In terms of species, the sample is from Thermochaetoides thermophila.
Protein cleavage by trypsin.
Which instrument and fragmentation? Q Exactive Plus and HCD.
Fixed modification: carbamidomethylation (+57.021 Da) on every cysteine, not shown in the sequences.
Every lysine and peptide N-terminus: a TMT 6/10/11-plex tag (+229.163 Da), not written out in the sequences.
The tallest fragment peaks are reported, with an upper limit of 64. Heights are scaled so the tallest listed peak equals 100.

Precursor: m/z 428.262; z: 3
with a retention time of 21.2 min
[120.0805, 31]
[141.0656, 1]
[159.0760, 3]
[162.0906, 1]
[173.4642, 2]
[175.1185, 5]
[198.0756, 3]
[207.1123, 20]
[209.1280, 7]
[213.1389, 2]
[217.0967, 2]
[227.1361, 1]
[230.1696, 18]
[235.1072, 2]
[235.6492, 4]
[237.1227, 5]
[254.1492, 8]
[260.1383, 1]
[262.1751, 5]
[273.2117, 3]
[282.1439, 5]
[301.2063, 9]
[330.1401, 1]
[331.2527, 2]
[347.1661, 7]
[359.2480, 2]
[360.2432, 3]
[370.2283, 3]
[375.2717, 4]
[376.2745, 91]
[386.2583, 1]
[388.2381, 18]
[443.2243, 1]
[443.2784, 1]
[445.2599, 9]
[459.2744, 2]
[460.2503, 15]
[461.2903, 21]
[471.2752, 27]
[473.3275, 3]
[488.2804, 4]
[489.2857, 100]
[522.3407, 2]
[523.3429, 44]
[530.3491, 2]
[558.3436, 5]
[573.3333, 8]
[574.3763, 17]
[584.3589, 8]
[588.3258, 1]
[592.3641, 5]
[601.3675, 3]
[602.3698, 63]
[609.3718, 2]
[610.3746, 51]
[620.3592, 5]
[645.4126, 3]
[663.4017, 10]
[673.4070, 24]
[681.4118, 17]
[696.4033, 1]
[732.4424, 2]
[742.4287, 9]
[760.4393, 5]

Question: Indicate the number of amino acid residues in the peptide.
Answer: The peptide has 8 residues.

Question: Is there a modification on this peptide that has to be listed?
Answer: Negative.

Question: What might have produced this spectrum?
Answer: {"ASTLASFK": "99%"}

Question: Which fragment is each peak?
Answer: 376.2745: y1; 523.3429: y2; 262.1751: y2^2; 610.3746: y3; 681.4118: y4; 301.2063: b1; 388.2381: b2; 489.2857: b3; 602.3698: b4; 673.4070: b5; 760.4393: b6; 359.2480: y1-NH3; 592.3641: y3-H2O; 663.4017: y4-H2O; 370.2283: b2-H2O; 471.2752: b3-H2O; 584.3589: b4-H2O; 742.4287: b6-H2O; 273.2117: a1; 360.2432: a2; 461.2903: a3; 574.3763: a4; 645.4126: a5; 732.4424: a6; 141.0656: internal AS-H2O; 159.0760: internal AS; 207.1123: internal SF-CO; 217.0967: internal SF-H2O; 235.1072: internal SF; 120.0805: Imm-F; 230.1696: intact tag

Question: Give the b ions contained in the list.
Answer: b1, b2, b3, b4, b5 and b6.